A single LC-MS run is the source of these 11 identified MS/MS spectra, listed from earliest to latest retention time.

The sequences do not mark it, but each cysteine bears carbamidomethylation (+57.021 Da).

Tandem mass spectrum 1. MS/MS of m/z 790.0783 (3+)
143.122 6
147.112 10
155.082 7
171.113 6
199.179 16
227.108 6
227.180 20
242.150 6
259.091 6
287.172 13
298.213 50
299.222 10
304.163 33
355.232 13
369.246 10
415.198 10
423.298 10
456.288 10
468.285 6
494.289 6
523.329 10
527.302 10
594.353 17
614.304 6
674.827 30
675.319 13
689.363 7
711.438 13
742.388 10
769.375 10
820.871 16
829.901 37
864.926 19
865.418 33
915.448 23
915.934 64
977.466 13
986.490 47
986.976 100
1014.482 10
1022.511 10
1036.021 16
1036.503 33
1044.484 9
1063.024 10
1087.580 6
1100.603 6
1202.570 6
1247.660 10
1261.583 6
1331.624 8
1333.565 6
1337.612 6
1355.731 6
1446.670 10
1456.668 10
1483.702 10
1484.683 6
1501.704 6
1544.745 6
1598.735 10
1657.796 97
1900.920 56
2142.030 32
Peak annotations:
304.163: y2
674.827: y11²⁺
1657.796: y14
864.926: y15²⁺
915.448: y16²⁺
1900.920: y17
986.490: y18²⁺
1036.021: y19²⁺
2142.030: y20
298.213: b3
711.438: b8
415.198: y3-H2O
1331.624: y11-NH3
1446.670: y12-NH3
820.871: y14-NH3²⁺
977.466: y18-H2O²⁺
1063.024: y20-NH3²⁺
199.179: a2
171.113: int. AV
242.150: int. AVA
259.091: int. EE
Candidate: LLAVAATAPPDAANREQVFEER
Confidence in the match: 90%
Next best: -

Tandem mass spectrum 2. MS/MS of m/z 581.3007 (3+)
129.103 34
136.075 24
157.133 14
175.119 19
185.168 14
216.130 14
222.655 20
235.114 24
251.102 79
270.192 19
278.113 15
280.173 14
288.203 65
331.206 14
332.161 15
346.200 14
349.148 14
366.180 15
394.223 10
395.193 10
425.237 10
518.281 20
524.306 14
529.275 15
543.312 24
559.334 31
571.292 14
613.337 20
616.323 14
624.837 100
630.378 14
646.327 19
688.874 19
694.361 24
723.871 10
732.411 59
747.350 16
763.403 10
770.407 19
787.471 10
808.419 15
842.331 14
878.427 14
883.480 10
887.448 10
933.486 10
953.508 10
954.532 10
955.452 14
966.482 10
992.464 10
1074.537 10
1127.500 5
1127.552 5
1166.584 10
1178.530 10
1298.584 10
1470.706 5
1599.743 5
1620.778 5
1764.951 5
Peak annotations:
175.119: y1
222.655: y3²⁺
559.334: y4
280.173: y4²⁺
394.223: y6²⁺
543.312: y9²⁺
624.837: y10²⁺
688.874: y11²⁺
732.411: y12²⁺
955.452: b8
1298.584: b11
770.407: y6-NH3
954.532: y8-NH3
616.323: y10-NH3²⁺
251.102: a2
270.192: int. LR
278.113: int. YN
349.148: int. YNA
136.075: immonium Y
Candidate: DYSKYNAILDDLRR
Confidence in the match: 99%
Next best: -

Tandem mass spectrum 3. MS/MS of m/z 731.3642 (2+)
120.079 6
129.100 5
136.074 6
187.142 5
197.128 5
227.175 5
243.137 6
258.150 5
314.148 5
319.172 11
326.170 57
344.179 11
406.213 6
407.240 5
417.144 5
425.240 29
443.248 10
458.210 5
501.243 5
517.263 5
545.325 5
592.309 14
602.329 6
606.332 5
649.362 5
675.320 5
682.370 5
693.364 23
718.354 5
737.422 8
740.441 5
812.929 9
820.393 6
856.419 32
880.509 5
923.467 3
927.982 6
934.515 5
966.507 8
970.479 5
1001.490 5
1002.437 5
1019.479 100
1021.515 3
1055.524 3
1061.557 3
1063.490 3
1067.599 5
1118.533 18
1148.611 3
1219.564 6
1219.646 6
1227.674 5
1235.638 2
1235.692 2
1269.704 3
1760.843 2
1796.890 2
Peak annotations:
319.172: y3
592.309: y6
693.364: y7
856.419: y8
1019.479: y9
1118.533: y10
243.137: b2
344.179: b3
443.248: b4
1002.437: y9-NH3
501.243: y9-H2O²⁺
326.170: b3-H2O
425.240: b4-H2O
136.074: immonium Y
Candidate: [+42.0106]-SITVYYTSVSGSR
Confidence in the match: 99%
Next best: -

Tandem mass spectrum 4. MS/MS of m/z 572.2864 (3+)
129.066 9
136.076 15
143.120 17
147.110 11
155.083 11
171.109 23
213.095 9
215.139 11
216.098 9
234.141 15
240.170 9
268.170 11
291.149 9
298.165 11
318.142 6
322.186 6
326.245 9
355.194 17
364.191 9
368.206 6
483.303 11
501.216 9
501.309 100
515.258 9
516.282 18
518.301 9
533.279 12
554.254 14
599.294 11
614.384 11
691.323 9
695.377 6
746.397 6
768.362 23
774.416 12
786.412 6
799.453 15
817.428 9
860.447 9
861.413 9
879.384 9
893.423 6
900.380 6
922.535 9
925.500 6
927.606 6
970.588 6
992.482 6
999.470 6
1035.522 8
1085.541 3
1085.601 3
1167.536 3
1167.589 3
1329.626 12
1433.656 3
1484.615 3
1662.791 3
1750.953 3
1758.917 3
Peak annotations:
147.110: y1
234.141: y2
501.309: y5
614.384: y6
774.416: y7
1035.522: y10
1329.626: y12
533.279: b5
515.258: b5-H2O
143.120: a2
355.194: int. PGIS
Candidate: AVSQFFSSSCIPGISK
Confidence in the match: 99%
Next best: -

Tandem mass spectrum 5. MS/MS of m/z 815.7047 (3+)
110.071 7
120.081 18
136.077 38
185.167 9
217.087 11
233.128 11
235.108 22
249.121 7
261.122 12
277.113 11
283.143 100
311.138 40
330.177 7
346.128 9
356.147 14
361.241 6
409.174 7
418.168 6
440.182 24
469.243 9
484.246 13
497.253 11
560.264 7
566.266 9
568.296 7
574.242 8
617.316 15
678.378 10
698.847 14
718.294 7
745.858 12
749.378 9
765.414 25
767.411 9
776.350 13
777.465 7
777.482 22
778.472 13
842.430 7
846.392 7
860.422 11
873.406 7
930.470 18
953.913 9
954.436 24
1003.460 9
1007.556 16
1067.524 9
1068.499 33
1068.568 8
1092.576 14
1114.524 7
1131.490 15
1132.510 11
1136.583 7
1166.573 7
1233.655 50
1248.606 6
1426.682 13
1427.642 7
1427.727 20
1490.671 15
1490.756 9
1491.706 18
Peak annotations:
484.246: y4
718.294: y6
566.266: y9²⁺
1490.671: y12
745.858: y12²⁺
953.913: y16²⁺
1003.460: y17²⁺
311.138: b2
440.182: b3
1132.510: y19-H2O²⁺
283.143: a2
497.253: int. PYVH
110.071: immonium H
120.081: immonium F
136.077: immonium Y
Candidate: YFEVTDEAPYVHYLSM[+15.9949]YSSK
Confidence in the match: 90%
Next best: -

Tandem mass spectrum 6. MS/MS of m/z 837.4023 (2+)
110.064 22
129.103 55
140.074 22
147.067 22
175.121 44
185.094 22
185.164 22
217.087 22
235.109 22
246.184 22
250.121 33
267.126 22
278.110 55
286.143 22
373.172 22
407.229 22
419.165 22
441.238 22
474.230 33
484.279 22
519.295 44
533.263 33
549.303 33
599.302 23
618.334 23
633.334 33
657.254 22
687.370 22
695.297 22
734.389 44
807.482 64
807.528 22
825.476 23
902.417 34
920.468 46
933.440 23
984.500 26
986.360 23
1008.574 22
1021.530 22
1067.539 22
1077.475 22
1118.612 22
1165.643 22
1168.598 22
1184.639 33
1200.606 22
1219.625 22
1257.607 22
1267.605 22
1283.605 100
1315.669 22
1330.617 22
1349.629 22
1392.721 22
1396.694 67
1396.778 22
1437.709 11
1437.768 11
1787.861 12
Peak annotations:
519.295: y4
633.334: y5
734.389: y6
920.468: y7
1067.539: y8
1168.598: y9
1283.605: y10
1396.694: y11
278.110: b2
129.103: y1-H2O
250.121: a2
Candidate: NYIDTFWTNPQFK
Confidence in the match: 99%
Next best: -

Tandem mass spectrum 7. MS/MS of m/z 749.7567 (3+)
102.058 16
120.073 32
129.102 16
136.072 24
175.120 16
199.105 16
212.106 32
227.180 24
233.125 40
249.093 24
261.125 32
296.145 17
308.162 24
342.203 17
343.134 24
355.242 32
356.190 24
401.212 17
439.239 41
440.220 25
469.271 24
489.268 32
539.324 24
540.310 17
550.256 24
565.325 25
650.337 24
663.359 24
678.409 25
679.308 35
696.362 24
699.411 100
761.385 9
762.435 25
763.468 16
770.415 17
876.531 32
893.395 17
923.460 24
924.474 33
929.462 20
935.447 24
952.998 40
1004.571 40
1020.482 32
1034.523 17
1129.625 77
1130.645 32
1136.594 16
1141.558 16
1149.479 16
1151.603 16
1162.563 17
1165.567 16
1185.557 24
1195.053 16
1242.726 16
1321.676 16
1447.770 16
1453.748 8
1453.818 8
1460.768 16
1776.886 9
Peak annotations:
175.120: y1
1129.625: y10
565.325: y10²⁺
1242.726: y11
439.239: b7²⁺
1460.768: b12
699.411: y6-NH3
199.105: b2-NH3
Candidate: KSFCLQIKLQVDALLDTVR
Confidence in the match: 90%
Next best: -

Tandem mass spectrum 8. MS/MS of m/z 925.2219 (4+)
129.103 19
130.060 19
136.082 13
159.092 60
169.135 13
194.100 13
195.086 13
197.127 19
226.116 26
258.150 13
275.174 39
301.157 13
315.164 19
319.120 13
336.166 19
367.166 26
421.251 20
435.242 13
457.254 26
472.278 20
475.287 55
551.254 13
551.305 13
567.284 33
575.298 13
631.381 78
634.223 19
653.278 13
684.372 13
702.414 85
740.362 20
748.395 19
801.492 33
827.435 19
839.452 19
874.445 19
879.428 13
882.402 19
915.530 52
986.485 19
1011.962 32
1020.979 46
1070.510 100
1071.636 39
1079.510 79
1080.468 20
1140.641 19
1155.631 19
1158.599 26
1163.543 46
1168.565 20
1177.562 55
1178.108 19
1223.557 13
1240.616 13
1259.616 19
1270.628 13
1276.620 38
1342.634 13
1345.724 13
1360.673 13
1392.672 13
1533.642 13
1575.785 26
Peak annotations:
275.174: y2
475.287: y4
631.381: y6
702.414: y7
801.492: y8
915.530: y9
1071.636: y11
421.251: b4
1163.543: b11
1276.620: b12
1575.785: b15
1079.510: b21²⁺
1177.562: b23²⁺
1270.628: b24²⁺
1342.634: b26²⁺
129.103: y1-H2O
1140.641: y12-H2O
1259.616: b12-NH3
1020.979: b20-H2O²⁺
1070.510: b21-H2O²⁺
1168.565: b23-H2O²⁺
169.135: int. VP-CO
195.086: int. HG
197.127: int. VP
315.164: int. AGVS
159.092: immonium W
Candidate: LGIHSSSFNGYILGEHGDSSVPVWSGVNVAGVSLQK
Confidence in the match: 90%
Next best: -

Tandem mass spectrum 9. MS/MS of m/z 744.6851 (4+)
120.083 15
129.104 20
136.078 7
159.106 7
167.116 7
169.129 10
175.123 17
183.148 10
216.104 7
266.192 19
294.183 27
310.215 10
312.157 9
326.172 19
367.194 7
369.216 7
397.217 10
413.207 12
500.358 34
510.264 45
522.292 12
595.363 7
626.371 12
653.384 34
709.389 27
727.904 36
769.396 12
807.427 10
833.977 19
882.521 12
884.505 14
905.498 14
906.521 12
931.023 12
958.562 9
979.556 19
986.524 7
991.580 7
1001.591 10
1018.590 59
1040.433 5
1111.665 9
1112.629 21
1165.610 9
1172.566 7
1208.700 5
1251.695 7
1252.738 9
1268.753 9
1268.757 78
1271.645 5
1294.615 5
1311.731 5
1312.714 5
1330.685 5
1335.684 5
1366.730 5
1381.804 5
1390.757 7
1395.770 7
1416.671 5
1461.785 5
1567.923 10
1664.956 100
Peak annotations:
500.358: y4
1268.753: y11
727.904: y13²⁺
1567.923: y14
1664.956: y15
882.521: y16²⁺
931.023: y17²⁺
979.556: y18²⁺
653.384: y18³⁺
709.389: b7
905.498: b9
1018.590: b10
958.562: y8-NH3
626.371: y11-NH3²⁺
367.194: b4-NH3
294.183: int. PPV
310.215: int. PVI
312.157: int. DPV
326.172: int. PID
413.207: int. SPID
522.292: int. PIDPV
120.083: immonium F
Candidate: AKPSPIDPVIPPVPLGEPPVGFRDVLLR
Confidence in the match: 90%
Next best: -

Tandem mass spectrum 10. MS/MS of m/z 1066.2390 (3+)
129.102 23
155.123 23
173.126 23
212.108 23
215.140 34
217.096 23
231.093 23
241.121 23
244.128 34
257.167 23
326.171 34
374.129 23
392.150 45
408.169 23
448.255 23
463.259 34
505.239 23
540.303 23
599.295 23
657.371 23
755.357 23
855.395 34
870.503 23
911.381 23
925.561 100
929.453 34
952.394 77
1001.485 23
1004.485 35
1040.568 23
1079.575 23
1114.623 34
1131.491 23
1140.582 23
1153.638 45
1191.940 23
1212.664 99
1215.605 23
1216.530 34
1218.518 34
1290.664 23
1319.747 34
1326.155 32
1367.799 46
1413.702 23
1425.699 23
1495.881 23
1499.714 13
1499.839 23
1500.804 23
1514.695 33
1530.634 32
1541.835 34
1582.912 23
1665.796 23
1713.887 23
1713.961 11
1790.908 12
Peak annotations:
925.561: y10
1040.568: y11
1153.638: y12
1367.799: y14
1495.881: y15
1114.623: y21²⁺
1212.664: y23²⁺
1319.747: y25²⁺
129.102: y1-H2O
870.503: y17-H2O²⁺
755.357: b8-H2O
173.126: a2
326.171: int. PVE
Candidate: SLDGGETLPVEELVFDKTLIDPAVAAGALQK
Confidence in the match: 90%
Next best: -

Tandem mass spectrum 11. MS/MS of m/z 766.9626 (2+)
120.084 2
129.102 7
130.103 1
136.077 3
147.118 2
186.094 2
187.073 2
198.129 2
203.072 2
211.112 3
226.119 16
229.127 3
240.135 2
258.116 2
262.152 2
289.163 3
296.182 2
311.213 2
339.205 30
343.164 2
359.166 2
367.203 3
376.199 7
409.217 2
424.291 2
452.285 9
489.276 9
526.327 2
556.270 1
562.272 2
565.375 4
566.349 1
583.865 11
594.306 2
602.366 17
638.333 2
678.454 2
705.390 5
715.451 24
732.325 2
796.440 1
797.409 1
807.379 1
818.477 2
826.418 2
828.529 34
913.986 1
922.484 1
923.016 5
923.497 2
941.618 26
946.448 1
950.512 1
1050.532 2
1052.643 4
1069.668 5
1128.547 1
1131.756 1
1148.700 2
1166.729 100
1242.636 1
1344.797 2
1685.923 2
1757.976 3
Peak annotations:
289.163: y3
376.199: y4
489.276: y5
602.366: y6
715.451: y7
828.529: y8
941.618: y9
1069.668: y10
1166.729: y11
583.865: y11²⁺
211.112: b2
367.203: b4
705.390: b7
818.477: b8
359.166: y4-NH3
1052.643: y10-NH3
526.327: y10-H2O²⁺
1148.700: y11-H2O
240.135: a3
339.205: a4
226.119: int. PQ
452.285: int. PQIL
565.375: int. PQILI
678.454: int. PQILIL
Candidate: [-17.0265]-QVGVPQILILLSGGR
Confidence in the match: 99%
Next best: -

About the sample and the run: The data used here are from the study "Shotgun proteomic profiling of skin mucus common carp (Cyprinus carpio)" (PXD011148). Sample: Cyprinus carpio. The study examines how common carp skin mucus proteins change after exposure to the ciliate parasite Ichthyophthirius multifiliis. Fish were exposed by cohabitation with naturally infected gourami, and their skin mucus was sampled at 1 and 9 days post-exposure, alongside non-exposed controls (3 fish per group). Experimental condition: material: skin mucus; treatment: non-exposed control; group: non-exposed control. The protease used was trypsin. Spectrometer: TripleTOF 5600.